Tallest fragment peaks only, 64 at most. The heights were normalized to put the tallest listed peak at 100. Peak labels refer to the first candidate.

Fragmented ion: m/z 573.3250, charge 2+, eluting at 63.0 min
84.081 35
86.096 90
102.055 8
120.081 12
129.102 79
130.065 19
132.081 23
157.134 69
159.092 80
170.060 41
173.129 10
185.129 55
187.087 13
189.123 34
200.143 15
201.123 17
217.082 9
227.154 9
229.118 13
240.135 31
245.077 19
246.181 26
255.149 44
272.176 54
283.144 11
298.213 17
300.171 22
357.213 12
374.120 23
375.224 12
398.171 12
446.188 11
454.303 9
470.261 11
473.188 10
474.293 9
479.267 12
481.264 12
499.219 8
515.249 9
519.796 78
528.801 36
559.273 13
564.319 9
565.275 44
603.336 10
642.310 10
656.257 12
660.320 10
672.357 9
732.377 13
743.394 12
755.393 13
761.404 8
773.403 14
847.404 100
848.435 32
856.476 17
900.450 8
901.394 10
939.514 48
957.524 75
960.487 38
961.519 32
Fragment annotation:
* 189.123 = y2
* 761.404 = y7
* 848.435 = y8
* 961.519 = y9
* 481.264 = y9++
* 185.129 = b2
* 298.213 = b3
* 743.394 = b7
* 856.476 = b8
* 957.524 = b9
* 479.267 = b9++
* 528.801 = b10++
* 939.514 = b9-H2O
* 470.261 = b9-H2O++
* 519.796 = b10-H2O++
* 157.134 = a2
* 564.319 = parent-H2O++
* 357.213 = int. KDL
* 446.188 = int. SDKD
* 84.081 = K-NH3 immonium
* 86.096 = L/I immonium
Shortlist:
1. ALLSDKDLTVA	confident
Formula: C50H88N12O18
Mass error: +1.3 ppm
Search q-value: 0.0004
Measured neutral mass: 1144.635 Da
Another precursor seems to contribute: WLDEEVEKV (2+, m/z 573.79): y2 246.181, b2 300.171, y3 375.224, y4 474.293, y5 603.336, y6 732.377, y7 847.404, b7 901.394, y8 960.487

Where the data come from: This one is from Homo sapiens. Experimental condition: run type: fraction series; strain: SK-N-MC expressing HLA-A*02:01; material: cells; health: Ewing sarcoma; treatment: interferon gamma; dose: 100 IU/mL; time: 24 h; extract: HLA class I peptides (bb7.2 immunoprecipitation); fraction: 10. These are peptides measured without any protease digest. Instrument: Orbitrap Fusion; fragmentation: HCD.